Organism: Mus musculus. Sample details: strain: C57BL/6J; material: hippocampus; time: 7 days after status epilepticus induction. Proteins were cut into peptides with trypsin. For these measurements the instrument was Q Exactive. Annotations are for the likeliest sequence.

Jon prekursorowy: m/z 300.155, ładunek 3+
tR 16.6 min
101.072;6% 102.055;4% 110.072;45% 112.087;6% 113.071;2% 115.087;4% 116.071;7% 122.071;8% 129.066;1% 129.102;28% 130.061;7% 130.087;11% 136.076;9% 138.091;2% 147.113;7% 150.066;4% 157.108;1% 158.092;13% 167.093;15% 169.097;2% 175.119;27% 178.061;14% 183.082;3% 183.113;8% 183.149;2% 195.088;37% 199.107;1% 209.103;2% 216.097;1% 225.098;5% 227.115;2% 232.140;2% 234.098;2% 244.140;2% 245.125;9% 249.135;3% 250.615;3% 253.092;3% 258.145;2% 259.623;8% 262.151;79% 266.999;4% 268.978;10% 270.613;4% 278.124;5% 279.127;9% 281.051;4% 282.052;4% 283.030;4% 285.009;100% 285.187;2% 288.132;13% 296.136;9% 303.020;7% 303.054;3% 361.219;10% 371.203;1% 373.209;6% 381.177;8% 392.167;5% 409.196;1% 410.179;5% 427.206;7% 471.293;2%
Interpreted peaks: y2 262.151 | Imm-H 110.072 | b2 195.088 | y1 175.119 | a2 167.093 | y1-NH3 158.092 | y3 361.219 | y2-NH3 245.125 | b3 296.136 | Imm-R-NH3 112.087 | Imm-Q 101.072 | b4 410.179 | b4-H2O 392.167 | b3-H2O 278.124 | y2-H2O 244.140 | int. TN 216.097 | y1-H2O 157.108
Rank 1: GHTNQVSR, probability 99%
Formula: C35H59N15O13; Calculated mass: 897.4417 Da; Bond coverage: 6 of 7; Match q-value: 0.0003; Source protein: WD repeat-containing protein 1 (Wdr1, O88342); Observed mass: 897.443 Da; Order not fixed by the main ion series: G1-H2